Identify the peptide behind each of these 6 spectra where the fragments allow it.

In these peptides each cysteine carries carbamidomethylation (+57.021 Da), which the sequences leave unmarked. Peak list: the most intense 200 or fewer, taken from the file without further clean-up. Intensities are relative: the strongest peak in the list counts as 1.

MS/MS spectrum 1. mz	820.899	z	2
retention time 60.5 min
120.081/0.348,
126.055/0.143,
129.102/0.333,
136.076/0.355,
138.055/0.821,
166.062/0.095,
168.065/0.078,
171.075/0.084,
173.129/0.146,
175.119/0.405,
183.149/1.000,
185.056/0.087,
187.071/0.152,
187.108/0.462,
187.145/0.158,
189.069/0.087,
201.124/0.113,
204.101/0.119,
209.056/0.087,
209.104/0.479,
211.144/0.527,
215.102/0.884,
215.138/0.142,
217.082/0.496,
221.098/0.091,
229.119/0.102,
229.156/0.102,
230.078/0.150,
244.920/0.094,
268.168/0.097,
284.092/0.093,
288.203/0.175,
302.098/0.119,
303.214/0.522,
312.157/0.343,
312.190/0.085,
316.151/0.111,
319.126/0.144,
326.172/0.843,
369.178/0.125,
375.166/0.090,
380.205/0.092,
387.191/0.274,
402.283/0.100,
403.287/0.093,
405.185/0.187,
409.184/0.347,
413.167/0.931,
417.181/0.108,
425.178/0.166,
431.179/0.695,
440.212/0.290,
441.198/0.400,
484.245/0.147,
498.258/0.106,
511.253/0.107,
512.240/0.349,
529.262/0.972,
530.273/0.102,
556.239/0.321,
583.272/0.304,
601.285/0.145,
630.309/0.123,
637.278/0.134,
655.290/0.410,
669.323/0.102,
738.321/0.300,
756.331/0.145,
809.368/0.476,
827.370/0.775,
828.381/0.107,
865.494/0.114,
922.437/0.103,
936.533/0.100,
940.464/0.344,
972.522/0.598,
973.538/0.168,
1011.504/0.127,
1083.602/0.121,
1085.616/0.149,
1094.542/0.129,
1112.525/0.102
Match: AHTDMVTAIATPIDNA 0.99
PTMs: none
Monoisotopic mass: 1639.7876 Da
Cleavages seen: 10 of 15
Protein match: Small ribosomal subunit protein RACK1z (RACK1A, O24456)
Species: Arabidopsis thaliana
Peaks accounted for: 187.07: y2-NH3, 204.10: y2, 209.10: b2, 302.10: y3-NH3, 312.19: internal TPI, 319.13: y3, 326.17: internal PID, 405.19: b8-H2O++, 425.18: b4, 440.21: internal PIDN, 511.25: y5-H2O, 512.24: y5-NH3, 529.26: y5, 630.31: y6, 637.28: b6-H2O, 655.29: b6, 738.32: b7-H2O, 756.33: b7, 809.37: b8-H2O, 827.37: b8, 922.44: b9-H2O, 940.46: b9, 1011.50: b10, 1094.54: b11-H2O, 1112.53: b11

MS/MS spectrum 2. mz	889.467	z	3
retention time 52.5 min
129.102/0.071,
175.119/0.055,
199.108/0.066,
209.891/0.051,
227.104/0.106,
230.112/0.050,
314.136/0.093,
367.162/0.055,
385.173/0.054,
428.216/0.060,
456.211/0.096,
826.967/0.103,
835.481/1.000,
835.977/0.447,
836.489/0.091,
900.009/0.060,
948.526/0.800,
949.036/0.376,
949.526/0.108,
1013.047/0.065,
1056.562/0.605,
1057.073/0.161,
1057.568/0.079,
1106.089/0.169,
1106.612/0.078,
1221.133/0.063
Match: PESAAVSEPEPPTQILPPRNPVGGAR 0.90
PTMs: none
Monoisotopic mass: 2665.3824 Da
Cleavages seen: 10 of 25
Peaks accounted for: 175.12: y1, 199.11: a2, 227.10: b2, 230.11: internal TQ, 314.14: b3, 367.16: b4-H2O, 385.17: b4, 428.22: a5, 456.21: b5, 826.97: y16-NH3++, 835.48: y16++, 835.98: y16++ isotope, 900.01: y17++, 948.53: y18++, 949.04: y18++ isotope, 1013.05: y19++, 1056.56: y20++, 1057.07: y20++ isotope, 1057.57: y20++ 2nd isotope, 1106.09: y21++

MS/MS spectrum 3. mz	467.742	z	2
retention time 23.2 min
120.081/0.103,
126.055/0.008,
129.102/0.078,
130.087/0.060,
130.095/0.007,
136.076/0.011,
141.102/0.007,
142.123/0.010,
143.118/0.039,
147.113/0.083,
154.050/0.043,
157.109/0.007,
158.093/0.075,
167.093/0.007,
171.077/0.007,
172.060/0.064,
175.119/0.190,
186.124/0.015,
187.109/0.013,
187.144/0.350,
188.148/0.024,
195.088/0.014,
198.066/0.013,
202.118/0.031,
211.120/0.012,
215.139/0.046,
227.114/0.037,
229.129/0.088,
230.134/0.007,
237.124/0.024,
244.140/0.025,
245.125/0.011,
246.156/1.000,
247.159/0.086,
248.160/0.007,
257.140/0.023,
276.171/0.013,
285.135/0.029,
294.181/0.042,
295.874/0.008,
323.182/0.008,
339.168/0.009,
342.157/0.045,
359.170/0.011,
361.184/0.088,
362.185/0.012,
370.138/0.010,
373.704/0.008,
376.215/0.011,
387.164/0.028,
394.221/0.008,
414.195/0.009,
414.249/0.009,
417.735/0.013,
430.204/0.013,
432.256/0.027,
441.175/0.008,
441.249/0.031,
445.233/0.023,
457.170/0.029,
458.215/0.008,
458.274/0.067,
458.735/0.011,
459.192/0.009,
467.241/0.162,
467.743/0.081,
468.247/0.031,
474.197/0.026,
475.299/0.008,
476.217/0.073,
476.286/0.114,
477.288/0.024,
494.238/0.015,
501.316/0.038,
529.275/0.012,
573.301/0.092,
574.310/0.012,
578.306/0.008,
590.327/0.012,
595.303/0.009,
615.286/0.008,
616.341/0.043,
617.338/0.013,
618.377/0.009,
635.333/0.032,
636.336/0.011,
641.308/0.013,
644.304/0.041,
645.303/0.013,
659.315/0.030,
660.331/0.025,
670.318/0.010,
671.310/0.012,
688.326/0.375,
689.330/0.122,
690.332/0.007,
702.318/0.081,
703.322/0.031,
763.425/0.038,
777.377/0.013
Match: RITSDDAR as its M+1 isotope 0.75 or anything else 0.25
Peaks accounted for: 157.11: y1-H2O, 158.09: y1-NH3, 175.12: y1, 187.14: internal IT-CO, 188.15: internal IT-CO isotope, 215.14: internal IT, 229.13: y2-NH3, 230.13: y2-NH3 isotope, 246.16: y2, 247.16: y2 isotope, 248.16: y2 2nd isotope, 361.18: y3, 362.19: y3 isotope, 441.25: b4-NH3, 458.27: b4, 458.74: precursor-NH3++, 467.24: precursor++, 467.74: precursor++ isotope, 468.25: precursor++ 2nd isotope, 476.22: y4, 573.30: b5, 660.33: a6, 670.32: b6-H2O, 688.33: b6, 689.33: b6 isotope, 690.33: b6 2nd isotope, 777.38: y7

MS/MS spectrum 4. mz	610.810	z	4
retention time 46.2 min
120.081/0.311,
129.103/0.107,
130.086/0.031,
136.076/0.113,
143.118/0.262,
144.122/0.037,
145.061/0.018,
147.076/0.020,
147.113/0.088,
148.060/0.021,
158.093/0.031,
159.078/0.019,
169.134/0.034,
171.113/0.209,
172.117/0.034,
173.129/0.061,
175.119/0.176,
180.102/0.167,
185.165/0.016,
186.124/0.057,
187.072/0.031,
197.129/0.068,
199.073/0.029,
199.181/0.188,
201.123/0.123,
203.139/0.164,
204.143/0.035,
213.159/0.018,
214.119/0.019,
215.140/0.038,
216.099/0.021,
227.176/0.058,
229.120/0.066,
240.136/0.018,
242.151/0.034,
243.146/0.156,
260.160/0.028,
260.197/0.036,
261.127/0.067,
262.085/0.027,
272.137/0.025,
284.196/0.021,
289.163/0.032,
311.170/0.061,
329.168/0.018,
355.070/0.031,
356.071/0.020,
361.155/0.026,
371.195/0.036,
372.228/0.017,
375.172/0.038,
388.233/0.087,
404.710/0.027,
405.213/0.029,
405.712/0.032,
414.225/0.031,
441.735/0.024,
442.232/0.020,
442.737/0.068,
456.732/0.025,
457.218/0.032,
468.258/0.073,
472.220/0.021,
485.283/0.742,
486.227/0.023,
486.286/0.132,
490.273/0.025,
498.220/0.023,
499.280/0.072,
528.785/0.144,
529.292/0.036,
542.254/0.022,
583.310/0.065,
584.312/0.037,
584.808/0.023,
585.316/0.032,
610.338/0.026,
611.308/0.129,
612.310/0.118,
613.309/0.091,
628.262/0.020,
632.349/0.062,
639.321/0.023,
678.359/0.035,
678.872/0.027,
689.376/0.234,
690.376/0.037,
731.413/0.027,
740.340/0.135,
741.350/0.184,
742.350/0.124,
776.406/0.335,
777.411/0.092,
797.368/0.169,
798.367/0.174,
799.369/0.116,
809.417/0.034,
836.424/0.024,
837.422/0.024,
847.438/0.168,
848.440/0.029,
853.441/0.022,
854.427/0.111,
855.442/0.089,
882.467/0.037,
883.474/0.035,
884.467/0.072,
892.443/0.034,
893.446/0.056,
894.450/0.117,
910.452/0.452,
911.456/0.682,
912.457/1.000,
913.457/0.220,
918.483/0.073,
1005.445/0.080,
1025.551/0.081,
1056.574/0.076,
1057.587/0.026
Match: no reliable match

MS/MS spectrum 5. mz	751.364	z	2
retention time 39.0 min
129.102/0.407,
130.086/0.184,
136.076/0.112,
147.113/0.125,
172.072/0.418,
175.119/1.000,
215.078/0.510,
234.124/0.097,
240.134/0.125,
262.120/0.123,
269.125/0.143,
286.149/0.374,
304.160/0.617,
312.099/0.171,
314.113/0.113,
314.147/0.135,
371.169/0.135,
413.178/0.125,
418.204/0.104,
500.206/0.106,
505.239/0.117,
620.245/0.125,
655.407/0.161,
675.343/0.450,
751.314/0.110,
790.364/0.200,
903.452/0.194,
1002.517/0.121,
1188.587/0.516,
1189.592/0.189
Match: [Carbamyl]-GNVGEVLDQKDER 0.85 or anything else 0.15
PTMs: carbamylation on the N-terminus
Monoisotopic mass: 1500.7168 Da
Cleavages seen: 9 of 12
Protein match: ABC transporter E family member 2 (ABCE2, Q8LPJ4)
Species: Arabidopsis thaliana
Peaks accounted for: 175.12: y1, 215.08: b2, 286.15: a3, 304.16: y2, 314.15: b3, 371.17: b4, 500.21: b5, 675.34: y5, 790.36: y6, 903.45: y7, 1002.52: y8, 1188.59: y10, 1189.59: y10 isotope

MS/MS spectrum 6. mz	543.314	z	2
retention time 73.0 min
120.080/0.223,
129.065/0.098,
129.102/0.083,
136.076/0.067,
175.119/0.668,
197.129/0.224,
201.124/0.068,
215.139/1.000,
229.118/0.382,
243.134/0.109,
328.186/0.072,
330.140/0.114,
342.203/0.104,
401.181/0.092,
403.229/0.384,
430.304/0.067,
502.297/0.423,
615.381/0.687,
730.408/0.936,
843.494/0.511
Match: ELVELVDLR 0.99
PTMs: none
Monoisotopic mass: 1084.6128 Da
Cleavages seen: 6 of 8
Peaks accounted for: 175.12: y1, 201.12: internal VE-CO, 215.14: a2, 229.12: internal VE, 243.13: b2, 328.19: internal LVD, 342.20: b3, 403.23: y3, 502.30: y4, 615.38: y5, 843.49: y7

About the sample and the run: Sample origin: Arabidopsis thaliana. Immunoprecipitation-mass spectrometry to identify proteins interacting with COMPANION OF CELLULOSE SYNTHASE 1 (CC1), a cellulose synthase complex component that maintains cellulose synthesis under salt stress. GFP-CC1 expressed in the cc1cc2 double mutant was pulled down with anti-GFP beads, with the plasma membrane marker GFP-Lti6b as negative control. Proteolytic enzyme: trypsin. MS instrument: Q Exactive HF | fragmentation: HCD.